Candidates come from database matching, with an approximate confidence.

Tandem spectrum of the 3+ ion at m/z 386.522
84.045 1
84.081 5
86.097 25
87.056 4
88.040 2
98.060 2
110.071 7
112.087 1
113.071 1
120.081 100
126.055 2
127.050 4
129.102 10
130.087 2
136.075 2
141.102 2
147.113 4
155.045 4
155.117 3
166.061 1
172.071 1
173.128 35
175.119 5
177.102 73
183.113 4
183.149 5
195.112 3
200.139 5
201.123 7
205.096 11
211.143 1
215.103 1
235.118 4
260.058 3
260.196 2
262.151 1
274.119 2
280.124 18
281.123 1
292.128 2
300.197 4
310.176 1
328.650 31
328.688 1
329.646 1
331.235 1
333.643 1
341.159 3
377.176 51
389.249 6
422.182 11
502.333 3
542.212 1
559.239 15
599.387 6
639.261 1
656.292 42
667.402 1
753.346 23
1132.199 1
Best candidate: GFSLPPHC(+57.02)SR (99%)
Modified residues: carbamidomethylation on C8
Chemical formula: C50H76N16O14S
Calculated mass: 1156.5448 Da
Matched intensity: 83%
Bond coverage: 8 of 9
Order not fixed by the main ion series: G1-F2
Fragment annotation:
84.045 1 ?
84.081 5 ?
86.097 25 imm. L/I
87.056 4 ?
88.040 2 ?
98.060 2 ?
110.071 7 imm. H
112.087 1 imm. R-NH3
113.071 1 ?
120.081 100 imm. F
126.055 2 ?
127.050 4 ?
129.102 10 ?
130.087 2 ?
136.075 2 ?
141.102 2 ?
147.113 4 ?
155.045 4 ?
155.117 3 ?
166.061 1 ?
172.071 1 ?
173.128 35 internal-SL-CO
175.119 5 y1
177.102 73 a2
183.113 4 internal-SL-H2O
183.149 5 internal-LP-CO
195.112 3 internal-PP
200.139 5 ?
201.123 7 internal-SL
205.096 11 b2
211.143 1 internal-LP
215.103 1 ?
235.118 4 internal-PH
260.058 3 ?
260.196 2 ?
262.151 1 y2
274.119 2 b3-H2O
280.124 18 y4(2+)
281.123 1 ?
292.128 2 b3
300.197 4 ?
310.176 1 ?
328.650 31 y5(2+)
328.688 1 ?
329.646 1 ?
331.235 1 ?
333.643 1 ?
341.159 3 ?
377.176 51 y6(2+)
389.249 6 ?
422.182 11 y3
502.333 3 ?
542.212 1 y4-NH3
559.239 15 y4
599.387 6 ?
639.261 1 y5-NH3
656.292 42 y5
667.402 1 ?
753.346 23 y6
1132.199 1 ?

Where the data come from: Sample from Xenopus tropicalis. Conditions of this sample: material: whole embryo lysate, soluble fraction; genotype: mink1 crispant; treatment: Cas9 with mink1 sgRNA injection; time: stage 10. Measured on LTQ Orbitrap Elite.